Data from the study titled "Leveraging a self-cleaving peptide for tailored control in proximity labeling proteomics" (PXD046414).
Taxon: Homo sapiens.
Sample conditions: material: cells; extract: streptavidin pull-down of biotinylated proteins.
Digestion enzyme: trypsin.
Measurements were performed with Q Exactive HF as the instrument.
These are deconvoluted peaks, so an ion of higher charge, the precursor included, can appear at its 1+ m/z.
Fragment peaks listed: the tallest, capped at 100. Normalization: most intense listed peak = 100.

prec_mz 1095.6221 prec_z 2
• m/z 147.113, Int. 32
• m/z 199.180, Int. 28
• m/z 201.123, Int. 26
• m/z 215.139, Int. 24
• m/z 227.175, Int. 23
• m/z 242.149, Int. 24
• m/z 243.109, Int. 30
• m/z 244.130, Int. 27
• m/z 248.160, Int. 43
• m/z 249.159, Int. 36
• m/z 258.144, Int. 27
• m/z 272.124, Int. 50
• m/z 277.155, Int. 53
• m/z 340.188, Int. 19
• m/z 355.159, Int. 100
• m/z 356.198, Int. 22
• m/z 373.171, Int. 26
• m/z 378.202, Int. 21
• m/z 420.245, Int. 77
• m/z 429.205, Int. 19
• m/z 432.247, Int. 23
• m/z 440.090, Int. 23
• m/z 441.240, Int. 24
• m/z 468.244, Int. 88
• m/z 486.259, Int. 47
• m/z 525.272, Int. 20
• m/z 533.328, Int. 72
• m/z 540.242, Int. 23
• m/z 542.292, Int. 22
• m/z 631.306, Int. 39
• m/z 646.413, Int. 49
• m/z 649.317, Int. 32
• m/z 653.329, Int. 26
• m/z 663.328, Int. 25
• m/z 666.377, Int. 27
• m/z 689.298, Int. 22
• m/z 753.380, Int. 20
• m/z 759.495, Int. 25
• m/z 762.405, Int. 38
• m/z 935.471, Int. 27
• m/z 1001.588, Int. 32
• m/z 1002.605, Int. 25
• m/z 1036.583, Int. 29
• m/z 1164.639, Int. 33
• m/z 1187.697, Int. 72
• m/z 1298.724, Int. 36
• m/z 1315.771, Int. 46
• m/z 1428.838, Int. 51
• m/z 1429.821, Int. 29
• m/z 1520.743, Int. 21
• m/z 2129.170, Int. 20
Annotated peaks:
147.113	y1 +K
248.160	y2 +T
420.245	y4 +TA
533.328	y5 +L
646.413	y6 +L
759.495	y7 +L
1001.588	y9 +NQ
1187.697	y11 +SV
1428.838	y13 +LQ
272.124	b3 +DGV
373.171	b4 +T
486.259	b5 +L
649.317	b6 +Y
762.405	b7 +L
1298.724	y12-NH3
355.159	b4-H2O
468.244	b5-H2O
631.306	b6-H2O
244.130	a3
199.180	int(LL-CO)
201.123	int(VT)
215.139	int(TL)
227.175	int(LL)
242.149	int(LQ)
243.109	int(NQ)
249.159	int(LY-CO)
258.144	int(GVT)
277.155	int(LY)
378.202	int(TLY)
429.205	int(QSVN)
Best hit: DGVTLYLLQSVNQLLLTATK - 99%
Mods: none
Chemical formula: C99H168N24O31
Share of listed intensity explained: 70%
Cleavages seen: 13 of 19
Taxon: Homo sapiens
Precursor neutral mass: 2189.230 Da